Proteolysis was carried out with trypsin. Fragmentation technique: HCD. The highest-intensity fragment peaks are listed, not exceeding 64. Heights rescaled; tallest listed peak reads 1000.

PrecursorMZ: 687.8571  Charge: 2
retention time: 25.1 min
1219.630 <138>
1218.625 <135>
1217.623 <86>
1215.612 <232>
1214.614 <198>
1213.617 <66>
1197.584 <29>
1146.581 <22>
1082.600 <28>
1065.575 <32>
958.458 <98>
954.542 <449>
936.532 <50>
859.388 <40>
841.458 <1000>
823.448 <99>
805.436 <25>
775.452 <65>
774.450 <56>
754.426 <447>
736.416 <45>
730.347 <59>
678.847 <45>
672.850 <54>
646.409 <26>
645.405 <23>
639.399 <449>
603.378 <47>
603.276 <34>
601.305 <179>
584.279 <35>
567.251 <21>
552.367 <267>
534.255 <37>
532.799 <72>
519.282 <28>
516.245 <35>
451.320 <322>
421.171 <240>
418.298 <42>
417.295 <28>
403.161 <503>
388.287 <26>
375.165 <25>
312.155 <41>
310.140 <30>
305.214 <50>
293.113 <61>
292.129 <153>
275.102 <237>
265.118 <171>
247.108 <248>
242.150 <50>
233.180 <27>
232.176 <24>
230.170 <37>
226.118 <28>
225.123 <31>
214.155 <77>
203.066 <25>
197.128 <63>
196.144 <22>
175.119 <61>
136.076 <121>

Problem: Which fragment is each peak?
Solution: Y immonium (136.076), SD internal (203.066), QL-CO internal (214.155), QL internal (242.150), a2 (265.118), b2-H2O (275.102), YQ internal (292.129), b2 (293.113), whole tag (305.214), b3-H2O (403.161), b3 (421.171), y1 (451.320), b4-H2O (516.245), y7-H2O++ (532.799), b4 (534.255), y2 (552.367), b5-H2O (603.276), y3 (639.399), prec-H2O++ (678.847), y4-H2O (736.416), y4 (754.426), y5-H2O (823.448), y5 (841.458), y6-H2O (936.532), y6 (954.542), y7-NH3 (1065.575), y7 (1082.600)

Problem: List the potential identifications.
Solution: EYQLSDSTK[+304.2071]
Match probability: 99%
Next best: none close